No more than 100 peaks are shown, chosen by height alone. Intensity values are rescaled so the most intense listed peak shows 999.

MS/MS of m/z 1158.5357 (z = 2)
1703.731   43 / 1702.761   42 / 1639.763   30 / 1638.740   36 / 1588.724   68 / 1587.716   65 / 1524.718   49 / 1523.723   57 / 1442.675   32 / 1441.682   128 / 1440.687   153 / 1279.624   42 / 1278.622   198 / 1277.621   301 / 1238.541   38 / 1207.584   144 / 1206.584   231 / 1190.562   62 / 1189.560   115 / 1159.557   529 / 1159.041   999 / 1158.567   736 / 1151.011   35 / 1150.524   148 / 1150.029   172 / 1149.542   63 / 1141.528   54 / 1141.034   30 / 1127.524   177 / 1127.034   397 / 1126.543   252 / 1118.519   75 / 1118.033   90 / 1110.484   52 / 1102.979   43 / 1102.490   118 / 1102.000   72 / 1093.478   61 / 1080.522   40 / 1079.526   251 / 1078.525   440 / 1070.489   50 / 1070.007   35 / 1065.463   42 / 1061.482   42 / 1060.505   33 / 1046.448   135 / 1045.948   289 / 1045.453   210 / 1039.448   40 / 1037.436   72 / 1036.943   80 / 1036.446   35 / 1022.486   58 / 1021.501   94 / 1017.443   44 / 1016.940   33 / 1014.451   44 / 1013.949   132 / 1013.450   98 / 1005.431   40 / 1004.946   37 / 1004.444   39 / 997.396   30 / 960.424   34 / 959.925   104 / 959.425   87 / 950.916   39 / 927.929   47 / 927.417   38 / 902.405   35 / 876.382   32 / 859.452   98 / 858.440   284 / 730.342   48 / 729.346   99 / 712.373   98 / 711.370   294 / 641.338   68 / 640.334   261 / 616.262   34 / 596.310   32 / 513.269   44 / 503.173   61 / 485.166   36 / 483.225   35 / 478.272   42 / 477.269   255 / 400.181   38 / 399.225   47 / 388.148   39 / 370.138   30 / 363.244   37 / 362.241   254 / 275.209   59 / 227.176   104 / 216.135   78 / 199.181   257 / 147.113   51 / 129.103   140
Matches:
  IIGDNTDM[+15.9949]YAQGYFAYDSKK [99%]
Molecular formula: C103H150N24O35S; Theoretical neutral mass: 2315.0416 Da; Mass error: +6.6 ppm; Cleavages seen: 19 of 19; From protein: Pyruvate:ferredoxin oxidoreductase (poR, Q726T1); Neutral mass: 2315.057 Da; Residues whose order the peaks leave open: none
Interpreted peaks:
* 147.113 = y1 +K
* 275.209 = y2 +K
* 362.241 = y3 +S
* 477.269 = y4 +D
* 640.334 = y5 +Y
* 711.370 = y6 +A
* 858.440 = y7 +F
* 1021.501 = y8 +Y
* 1078.525 = y9 +G
* 1206.584 = y10 +Q
* 1277.621 = y11 +A
* 1440.687 = y12 +Y
* 1587.716 = y13 +M[+15.9949]
* 1702.761 = y14 +D
* 902.405 = y15++ +T
* 959.425 = y16++ +N
* 1016.940 = y17++ +D
* 1045.453 = y18++ +G
* 1102.000 = y19++ +I
* 227.176 = b2 +II
* 399.225 = b4 +GD
* 513.269 = b5 +N
* 729.346 = b7 +TD
* 876.382 = b8 +M[+15.9949]
* 1039.448 = b9 +Y
* 1110.484 = b10 +A
* 1238.541 = b11 +Q
* 129.103 = y1-H2O
* 1060.505 = y9-H2O
* 1189.560 = y10-NH3
* 1523.723 = y13-CH4SO
* 950.916 = y16-NH3++
* 1013.450 = y18-CH4SO++
* 1036.446 = y18-H2O++
* 1036.943 = y18-NH3++
* 1093.478 = y19-NH3++
* 596.310 = b6-H2O
* 199.181 = a2
* 1150.029 = prec-NH3++
* 216.135 = internal SK
* 388.148 = internal GDNT
* 363.244 = y3 13C
* 478.272 = y4 13C
* 641.338 = y5 13C
* 712.373 = y6 13C
* 959.925 = y16++ 13C
* 960.424 = y16++ 13C2
* 1013.949 = y18-CH4SO++ 13C
* 1014.451 = y18-CH4SO++ 13C2
* 1017.443 = y17++ 13C
* 1037.436 = y18-NH3++ 13C
* 1045.948 = y18++ 13C
* 1046.448 = y18++ 13C2
* 1079.526 = y9 13C
* 1080.522 = y9 13C2
* 1150.524 = prec-NH3++ 13C
* 1190.562 = y10-NH3 13C
* 1207.584 = y10 13C
* 1278.622 = y11 13C
* 1279.624 = y11 13C2
* 1441.682 = y12 13C
* 1442.675 = y12 13C2
* 1524.718 = y13-CH4SO 13C
* 1588.724 = y13 13C

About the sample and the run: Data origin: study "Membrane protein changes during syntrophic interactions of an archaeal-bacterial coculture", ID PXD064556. Species listed for the study: Nitratidesulfovibrio vulgaris str. Hildenborough and Methanococcus maripaludis S2. The sample: material: whole cells; medium: CCMA medium, anaerobic, 37 °C; time: stationary phase. Proteolytic enzyme: trypsin. Recorded with HCD fragmentation (instrument: Orbitrap Exploris 480).